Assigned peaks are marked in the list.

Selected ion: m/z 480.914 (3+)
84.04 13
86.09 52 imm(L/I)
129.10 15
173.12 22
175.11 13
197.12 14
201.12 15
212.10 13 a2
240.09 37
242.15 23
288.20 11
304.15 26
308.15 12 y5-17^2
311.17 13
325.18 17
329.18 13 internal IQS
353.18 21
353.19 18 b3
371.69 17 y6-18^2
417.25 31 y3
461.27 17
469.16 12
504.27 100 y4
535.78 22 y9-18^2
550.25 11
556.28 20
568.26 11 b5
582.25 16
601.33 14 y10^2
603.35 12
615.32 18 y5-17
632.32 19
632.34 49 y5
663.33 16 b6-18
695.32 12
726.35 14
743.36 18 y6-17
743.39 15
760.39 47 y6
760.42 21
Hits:
1. (pyro)-QQIQSIQQSIER | 99%
Elemental formula: C60H101N19O22 | Theoretical neutral mass: 1439.7369 Da | Share of listed intensity explained: 52% | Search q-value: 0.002 | Precursor neutral mass: 1439.720 Da | Order taken from the database: Q1-Q2, Q4-S5, I10-R12

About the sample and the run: The sample is from Homo sapiens. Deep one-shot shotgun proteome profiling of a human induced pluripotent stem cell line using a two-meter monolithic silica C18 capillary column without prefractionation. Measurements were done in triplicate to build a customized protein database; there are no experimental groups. Sample details: strain: induced pluripotent stem cell line 606A1, passage 46; material: cell lysate. The protease here was trypsin. Analysis was carried out on TripleTOF 5600.